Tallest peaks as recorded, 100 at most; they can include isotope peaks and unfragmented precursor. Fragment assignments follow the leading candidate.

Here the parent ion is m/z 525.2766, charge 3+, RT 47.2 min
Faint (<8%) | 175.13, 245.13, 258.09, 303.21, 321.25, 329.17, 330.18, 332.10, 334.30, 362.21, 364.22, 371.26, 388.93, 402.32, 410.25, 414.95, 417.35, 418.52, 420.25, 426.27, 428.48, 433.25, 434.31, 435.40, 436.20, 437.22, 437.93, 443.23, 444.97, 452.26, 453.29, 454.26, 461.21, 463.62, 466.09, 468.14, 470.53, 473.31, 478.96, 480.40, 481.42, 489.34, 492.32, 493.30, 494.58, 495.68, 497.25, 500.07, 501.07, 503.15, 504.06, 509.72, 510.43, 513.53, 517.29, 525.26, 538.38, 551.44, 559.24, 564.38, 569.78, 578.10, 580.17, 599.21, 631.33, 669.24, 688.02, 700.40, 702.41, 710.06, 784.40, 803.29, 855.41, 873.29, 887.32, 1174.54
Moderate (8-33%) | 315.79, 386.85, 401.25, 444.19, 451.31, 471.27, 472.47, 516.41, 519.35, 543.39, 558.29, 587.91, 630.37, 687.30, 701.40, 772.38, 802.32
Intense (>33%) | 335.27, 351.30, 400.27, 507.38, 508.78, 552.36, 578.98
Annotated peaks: 175.13 is y1; 303.21 is y2; 400.27 is y3; 471.27 is y4; 558.29 is y5; 687.30 is y6; 802.32 is y7; 437.22 is y8(2+); 420.25 is b1; 630.37 is b3; 315.79 is b3(2+); 701.40 is b4; 351.30 is b4(2+); 772.38 is b5; 386.85 is b5(2+); 444.19 is b6(2+); 508.78 is b7(2+); 552.36 is b8(2+); 1174.54 is b9; 587.91 is b9(2+); 700.40 is b11(2+); 454.26 is y4-NH3; 335.27 is y6-H2O(2+); 855.41 is y8-H2O; 543.39 is b8-H2O(2+); 578.98 is b9-H2O(2+); 489.34 is a2; 519.35 is precursor-H2O(3+); 401.25 is y3 isotope; 559.24 is y5 isotope; 631.33 is b3 isotope; 702.41 is b4 isotope; 803.29 is y7 isotope
Rank 1: (tmtpro)-DPLAADESAPQR
Assignment confidence: almost certain
Could also be: none
Mass error: +0.7 ppm | Cleavages seen: 10 of 11 | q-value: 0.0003 | Residues the ladder does not order: P2-L3

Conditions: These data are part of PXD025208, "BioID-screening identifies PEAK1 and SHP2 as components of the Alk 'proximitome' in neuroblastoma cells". The analysed material came from Homo sapiens. Recorded for this sample: strain: neuroblastoma cell line expressing inducible ALK-BirA*; material: cells; extract: streptavidin pull-down of biotinylated proteins. The proteins were cleaved with trypsin. Instrument: Orbitrap Fusion Lumos, CID. Expect fragment mass errors of up to 0.5 m/z.